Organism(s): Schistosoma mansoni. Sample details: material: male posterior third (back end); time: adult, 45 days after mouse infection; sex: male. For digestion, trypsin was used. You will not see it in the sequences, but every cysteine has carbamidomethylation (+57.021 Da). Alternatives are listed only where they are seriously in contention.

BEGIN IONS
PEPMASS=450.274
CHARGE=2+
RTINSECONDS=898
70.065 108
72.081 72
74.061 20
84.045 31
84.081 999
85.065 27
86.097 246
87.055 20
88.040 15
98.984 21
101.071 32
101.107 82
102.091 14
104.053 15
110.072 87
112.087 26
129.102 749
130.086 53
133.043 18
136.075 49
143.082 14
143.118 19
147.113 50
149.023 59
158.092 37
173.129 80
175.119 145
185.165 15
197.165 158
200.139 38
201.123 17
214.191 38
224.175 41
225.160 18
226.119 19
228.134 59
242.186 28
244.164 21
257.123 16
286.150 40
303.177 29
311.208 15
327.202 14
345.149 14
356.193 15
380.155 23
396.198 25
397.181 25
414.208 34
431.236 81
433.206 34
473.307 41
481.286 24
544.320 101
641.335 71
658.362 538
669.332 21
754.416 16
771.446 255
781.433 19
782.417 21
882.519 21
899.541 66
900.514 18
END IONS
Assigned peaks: 175.119 is y1 +R, 303.177 is y2 +Q, 431.236 is y3 +Q, 544.320 is y4 +I, 658.362 is y5 +N, 771.446 is y6 +I, 242.186 is b2 +KI, 158.092 is y1-NH3, 286.150 is y2-NH3, 414.208 is y3-NH3, 641.335 is y5-NH3, 754.416 is y6-NH3, 224.175 is b2-H2O, 225.160 is b2-NH3, 101.107 is a1, 214.191 is a2, 899.541 is prec, 356.193 is internal NIQ, 84.045 is Q-NH3 immonium, 84.081 is K-NH3 immonium, 86.097 is L/I immonium, 87.055 is N immonium, 101.071 is Q immonium, 112.087 is R-NH3 immonium
Suggested sequence: KINIQQR (confidence 0.99)
Mods: none
Chemical formula: C38H70N14O11
Share of listed intensity explained: 58%
Precursor neutral mass: 898.533 Da
Order not shown by the fragments: none